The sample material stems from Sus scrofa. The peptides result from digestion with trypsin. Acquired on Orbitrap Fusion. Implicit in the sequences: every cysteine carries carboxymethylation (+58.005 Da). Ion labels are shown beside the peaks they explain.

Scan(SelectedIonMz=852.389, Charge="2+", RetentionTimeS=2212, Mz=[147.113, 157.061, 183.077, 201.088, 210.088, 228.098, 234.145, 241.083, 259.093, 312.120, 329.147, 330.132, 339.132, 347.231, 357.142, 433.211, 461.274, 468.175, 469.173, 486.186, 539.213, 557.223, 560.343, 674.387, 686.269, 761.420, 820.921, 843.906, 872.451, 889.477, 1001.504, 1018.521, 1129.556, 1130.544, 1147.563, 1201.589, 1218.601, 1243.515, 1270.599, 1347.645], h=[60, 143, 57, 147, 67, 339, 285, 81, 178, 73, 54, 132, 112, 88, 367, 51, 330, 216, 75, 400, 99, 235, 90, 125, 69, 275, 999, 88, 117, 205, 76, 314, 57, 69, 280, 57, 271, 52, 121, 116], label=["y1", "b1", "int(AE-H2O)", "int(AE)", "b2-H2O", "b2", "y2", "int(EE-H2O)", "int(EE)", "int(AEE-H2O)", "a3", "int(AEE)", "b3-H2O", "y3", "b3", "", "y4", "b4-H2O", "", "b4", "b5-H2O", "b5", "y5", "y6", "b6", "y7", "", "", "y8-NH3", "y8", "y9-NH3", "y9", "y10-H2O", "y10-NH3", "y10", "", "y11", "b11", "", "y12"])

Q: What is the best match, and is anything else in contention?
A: [+27.9949]-QAEEAEEQSNVNLSK
Confidence: highly likely

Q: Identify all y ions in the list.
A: y1, y2, y3, y4, y5, y6, y7, y8, y9, y10, y11 and y12.